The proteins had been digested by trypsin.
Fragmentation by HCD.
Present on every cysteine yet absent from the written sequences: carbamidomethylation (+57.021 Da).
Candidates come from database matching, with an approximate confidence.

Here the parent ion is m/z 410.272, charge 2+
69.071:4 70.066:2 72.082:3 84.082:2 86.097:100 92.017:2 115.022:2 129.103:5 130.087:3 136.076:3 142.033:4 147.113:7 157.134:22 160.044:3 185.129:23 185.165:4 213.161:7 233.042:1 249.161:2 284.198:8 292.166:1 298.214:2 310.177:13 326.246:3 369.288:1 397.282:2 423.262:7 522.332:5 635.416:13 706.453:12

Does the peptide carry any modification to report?
No.

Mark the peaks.
V immonium (72.082), K-NH3 immonium (84.082), L/I immonium (86.097), y1-H2O (129.103), y1-NH3 (130.087), Y immonium (136.076), y1 (147.113), a2 (157.134), b2 (185.129), internal LV-CO (185.165), internal LV (213.161), internal ALV (284.198), y2-H2O (292.166), b3 (298.214), y2 (310.177), internal LVL (326.246), a4 (369.288), b4 (397.282), y3 (423.262), y4 (522.332), y5 (635.416), y6 (706.453)

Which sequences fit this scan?
#1 IALVLYK (prob. 0.99)

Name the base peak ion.
m/z 86.097 is L/I immonium: the immonium ion of leucine or isoleucine.

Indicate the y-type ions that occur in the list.
y1, y2, y3, y4, y5 and y6.